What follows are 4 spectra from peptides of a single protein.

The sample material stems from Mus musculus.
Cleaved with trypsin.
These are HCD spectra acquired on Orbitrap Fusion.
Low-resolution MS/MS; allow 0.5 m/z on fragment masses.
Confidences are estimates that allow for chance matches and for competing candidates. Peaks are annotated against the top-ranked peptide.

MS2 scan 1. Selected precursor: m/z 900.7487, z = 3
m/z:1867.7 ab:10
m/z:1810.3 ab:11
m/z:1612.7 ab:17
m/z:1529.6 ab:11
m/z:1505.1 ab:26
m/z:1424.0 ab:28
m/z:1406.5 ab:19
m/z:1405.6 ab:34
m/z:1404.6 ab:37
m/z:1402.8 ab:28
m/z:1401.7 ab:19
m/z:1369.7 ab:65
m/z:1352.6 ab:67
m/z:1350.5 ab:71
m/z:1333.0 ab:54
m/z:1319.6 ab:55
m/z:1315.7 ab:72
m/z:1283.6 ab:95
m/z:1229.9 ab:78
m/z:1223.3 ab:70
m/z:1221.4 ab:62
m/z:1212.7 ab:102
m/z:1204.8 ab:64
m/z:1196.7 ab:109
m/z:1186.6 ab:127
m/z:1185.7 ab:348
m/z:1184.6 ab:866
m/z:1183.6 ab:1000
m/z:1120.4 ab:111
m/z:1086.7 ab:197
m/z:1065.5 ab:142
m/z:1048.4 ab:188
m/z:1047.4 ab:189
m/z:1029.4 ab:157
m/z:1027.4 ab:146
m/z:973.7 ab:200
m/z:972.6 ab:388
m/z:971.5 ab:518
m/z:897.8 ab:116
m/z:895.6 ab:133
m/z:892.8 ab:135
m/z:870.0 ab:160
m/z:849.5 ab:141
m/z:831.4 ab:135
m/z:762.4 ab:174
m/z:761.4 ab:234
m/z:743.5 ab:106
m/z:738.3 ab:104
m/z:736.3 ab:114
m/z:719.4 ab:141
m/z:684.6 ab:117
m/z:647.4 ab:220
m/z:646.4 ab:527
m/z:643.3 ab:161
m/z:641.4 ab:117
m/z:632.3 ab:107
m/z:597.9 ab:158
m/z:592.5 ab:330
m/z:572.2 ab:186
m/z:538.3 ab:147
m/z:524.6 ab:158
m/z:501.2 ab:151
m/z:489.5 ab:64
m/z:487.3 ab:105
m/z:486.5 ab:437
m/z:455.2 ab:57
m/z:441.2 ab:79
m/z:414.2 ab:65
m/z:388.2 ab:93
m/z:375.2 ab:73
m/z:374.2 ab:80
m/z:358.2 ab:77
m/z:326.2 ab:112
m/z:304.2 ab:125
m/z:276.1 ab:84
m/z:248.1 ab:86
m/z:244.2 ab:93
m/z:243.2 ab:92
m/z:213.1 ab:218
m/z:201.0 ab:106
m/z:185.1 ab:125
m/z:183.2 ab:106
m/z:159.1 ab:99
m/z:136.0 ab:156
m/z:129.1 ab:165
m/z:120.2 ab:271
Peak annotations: 248.1: y2, 646.4: y6, 761.4: y7, 971.5: y9, 486.5: y9++, 1086.7: y10, 1183.6: y11, 592.5: y11++, 1401.7: y13, 276.1: b2, 736.3: b6, 1065.5: b9, 129.1: y1-H2O, 374.2: b3-NH3, 632.3: b5-NH3, 1047.4: b9-H2O, 647.4: y6 isotope, 972.6: y9 isotope, 1184.6: y11 isotope
Matches:
- QFDEESLESFSSMPDPIDPTTVTK (0.99)

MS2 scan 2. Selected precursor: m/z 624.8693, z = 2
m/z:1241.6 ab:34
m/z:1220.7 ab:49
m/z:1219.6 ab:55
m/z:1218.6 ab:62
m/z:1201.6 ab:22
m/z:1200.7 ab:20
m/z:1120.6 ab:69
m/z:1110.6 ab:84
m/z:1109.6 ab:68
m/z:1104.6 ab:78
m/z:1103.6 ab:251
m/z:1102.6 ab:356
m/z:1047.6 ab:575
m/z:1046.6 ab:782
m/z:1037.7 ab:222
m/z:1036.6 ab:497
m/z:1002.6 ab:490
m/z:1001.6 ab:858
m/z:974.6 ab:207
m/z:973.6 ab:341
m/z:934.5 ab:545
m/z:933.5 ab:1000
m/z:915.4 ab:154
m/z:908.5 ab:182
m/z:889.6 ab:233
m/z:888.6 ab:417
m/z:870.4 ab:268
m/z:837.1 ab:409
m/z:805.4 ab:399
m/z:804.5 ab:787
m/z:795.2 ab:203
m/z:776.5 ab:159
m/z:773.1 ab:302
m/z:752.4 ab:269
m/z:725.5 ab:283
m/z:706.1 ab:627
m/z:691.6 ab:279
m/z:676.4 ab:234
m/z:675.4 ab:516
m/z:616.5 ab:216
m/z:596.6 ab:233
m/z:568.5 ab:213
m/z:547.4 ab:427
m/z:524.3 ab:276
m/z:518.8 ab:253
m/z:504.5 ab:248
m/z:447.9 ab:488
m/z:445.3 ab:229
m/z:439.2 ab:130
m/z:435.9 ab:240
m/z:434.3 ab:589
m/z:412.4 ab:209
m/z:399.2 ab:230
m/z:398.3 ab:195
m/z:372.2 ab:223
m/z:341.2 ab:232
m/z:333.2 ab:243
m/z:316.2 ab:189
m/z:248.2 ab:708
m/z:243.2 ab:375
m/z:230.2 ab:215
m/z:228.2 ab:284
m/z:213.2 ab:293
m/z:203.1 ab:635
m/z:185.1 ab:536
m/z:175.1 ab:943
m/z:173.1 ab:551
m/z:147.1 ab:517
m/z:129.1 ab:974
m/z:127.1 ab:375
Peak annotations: 147.1: y1, 248.2: y2, 524.3: y4, 398.3: y6++, 908.5: y7, 1036.6: y8, 518.8: y8++, 568.5: y9++, 213.2: b2, 341.2: b3, 725.5: b6, 888.6: b7, 1001.6: b8, 1102.6: b9, 129.1: y1-H2O, 230.2: y2-H2O, 870.4: b7-H2O, 185.1: a2, 889.6: b7 isotope, 1002.6: b8 isotope, 1037.7: y8 isotope, 1103.6: b9 isotope
Matches:
- LVQIRDYITK (0.99)

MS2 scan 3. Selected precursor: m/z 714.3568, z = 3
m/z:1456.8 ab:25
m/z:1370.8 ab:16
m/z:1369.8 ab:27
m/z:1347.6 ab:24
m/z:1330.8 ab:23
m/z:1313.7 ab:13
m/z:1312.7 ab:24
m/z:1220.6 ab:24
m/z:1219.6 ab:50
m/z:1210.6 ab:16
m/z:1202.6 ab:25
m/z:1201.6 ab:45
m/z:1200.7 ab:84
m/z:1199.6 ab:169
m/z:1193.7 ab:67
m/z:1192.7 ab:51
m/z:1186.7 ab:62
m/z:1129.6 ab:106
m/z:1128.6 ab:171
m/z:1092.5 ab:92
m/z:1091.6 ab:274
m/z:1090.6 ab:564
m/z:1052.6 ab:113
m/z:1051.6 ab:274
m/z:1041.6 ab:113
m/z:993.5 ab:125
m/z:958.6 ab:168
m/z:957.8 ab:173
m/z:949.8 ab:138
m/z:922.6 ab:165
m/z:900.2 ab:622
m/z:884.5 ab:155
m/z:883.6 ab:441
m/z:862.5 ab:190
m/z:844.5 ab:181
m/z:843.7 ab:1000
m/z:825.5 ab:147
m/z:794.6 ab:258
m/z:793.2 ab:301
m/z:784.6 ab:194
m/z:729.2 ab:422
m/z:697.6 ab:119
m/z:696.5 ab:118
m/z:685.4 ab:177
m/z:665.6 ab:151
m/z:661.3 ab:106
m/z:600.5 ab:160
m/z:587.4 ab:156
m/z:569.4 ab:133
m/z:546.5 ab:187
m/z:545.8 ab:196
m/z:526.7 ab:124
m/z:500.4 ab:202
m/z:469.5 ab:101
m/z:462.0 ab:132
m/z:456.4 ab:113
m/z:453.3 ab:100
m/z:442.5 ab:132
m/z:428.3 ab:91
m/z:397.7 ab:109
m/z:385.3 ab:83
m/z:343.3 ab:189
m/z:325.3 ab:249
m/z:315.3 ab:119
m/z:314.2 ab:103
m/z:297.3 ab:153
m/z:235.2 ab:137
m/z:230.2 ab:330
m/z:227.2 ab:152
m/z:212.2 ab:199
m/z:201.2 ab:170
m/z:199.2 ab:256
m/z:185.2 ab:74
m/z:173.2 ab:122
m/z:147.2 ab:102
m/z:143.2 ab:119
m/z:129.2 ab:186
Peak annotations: 147.2: y1, 862.5: y7, 993.5: y8, 1090.6: y9, 545.8: y9++, 1219.6: y10, 1347.6: y11, 957.8: y16++, 227.2: b2, 569.4: b5, 794.6: b7, 462.0: b8++, 1051.6: b9, 526.7: b9++, 129.2: y1-H2O, 587.4: y5-NH3, 1330.8: y11-NH3, 199.2: a2, 922.6: b8 or y15++, 1052.6: b9 isotope, 1091.6: y9 isotope, 1220.6: y10 isotope
Matches:
- ILARDPQQEPMEETENLK (0.99)

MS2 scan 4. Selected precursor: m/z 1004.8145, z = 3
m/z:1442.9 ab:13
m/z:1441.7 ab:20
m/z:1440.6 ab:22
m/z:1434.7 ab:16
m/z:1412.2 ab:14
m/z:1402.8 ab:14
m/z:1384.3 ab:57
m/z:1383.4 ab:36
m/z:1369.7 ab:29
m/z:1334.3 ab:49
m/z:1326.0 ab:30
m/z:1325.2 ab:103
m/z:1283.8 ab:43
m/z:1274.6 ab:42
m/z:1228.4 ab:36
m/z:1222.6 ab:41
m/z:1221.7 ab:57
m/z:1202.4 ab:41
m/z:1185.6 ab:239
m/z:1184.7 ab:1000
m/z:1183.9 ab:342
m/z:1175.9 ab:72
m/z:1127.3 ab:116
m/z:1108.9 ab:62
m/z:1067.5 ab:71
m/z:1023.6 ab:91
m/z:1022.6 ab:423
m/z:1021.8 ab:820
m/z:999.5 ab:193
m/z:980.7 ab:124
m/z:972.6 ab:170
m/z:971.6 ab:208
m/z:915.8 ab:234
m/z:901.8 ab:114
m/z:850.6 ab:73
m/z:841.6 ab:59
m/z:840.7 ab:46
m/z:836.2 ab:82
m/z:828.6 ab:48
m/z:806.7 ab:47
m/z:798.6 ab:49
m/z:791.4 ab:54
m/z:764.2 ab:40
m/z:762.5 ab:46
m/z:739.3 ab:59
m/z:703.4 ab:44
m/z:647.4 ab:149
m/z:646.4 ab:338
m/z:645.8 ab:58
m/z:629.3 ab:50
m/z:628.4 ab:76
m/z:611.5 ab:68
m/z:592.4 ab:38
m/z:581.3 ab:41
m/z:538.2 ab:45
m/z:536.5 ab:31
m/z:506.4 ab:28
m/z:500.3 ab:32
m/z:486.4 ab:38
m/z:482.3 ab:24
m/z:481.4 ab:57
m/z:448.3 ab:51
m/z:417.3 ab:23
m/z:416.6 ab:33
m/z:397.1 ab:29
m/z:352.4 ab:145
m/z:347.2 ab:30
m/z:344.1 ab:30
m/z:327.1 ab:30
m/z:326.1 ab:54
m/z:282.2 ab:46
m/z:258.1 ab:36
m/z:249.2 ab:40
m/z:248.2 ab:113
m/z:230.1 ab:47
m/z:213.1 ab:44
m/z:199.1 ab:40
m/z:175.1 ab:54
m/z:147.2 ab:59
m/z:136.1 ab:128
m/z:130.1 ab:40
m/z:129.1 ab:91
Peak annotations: 147.2: y1, 248.2: y2, 347.2: y3, 448.3: y4, 646.4: y6, 971.6: y9, 486.4: y9++, 592.4: y11++, 703.4: b5, 352.4: b5++, 481.4: b7++, 581.3: b9++, 806.7: b13++, 915.8: b15++, 1021.8: b17++, 230.1: y2-H2O, 628.4: y6-H2O, 129.1: a1 or y1-H2O, 1183.9: y11 or b20++, 647.4: y6 isotope
Matches:
- RRQFDEESLESFSSMPDPIDPTTVTK (0.99)

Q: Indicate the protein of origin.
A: Pericentriolar material 1 protein (Pcm1, Q9R0L6).